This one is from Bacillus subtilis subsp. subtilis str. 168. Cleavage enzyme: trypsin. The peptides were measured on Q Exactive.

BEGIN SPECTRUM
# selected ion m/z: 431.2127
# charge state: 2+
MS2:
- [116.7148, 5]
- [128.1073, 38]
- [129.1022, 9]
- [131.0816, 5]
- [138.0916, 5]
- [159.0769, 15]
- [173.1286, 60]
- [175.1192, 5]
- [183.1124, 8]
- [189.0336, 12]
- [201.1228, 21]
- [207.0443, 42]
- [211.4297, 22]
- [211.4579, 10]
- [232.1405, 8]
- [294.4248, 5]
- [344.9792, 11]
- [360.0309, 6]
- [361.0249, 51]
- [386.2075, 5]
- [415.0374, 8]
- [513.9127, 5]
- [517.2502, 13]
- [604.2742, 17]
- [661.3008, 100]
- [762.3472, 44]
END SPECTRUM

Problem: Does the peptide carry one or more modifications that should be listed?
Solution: None to report.

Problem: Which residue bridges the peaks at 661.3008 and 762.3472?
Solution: Gap of 101.0464 observed, consistent with residue mass 101.0477 for threonine (T).

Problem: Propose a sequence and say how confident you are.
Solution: VTGSGNNGR (99%)

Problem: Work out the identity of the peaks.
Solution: 175.1192 [y1]; 232.1405 [y2]; 517.2502 [y5]; 604.2742 [y6]; 661.3008 [y7]; 762.3472 [y8]; 201.1228 [b2]; 183.1124 [b2-18]; 173.1286 [a2]; 131.0816 [internal TG-28]; 159.0769 [internal TG]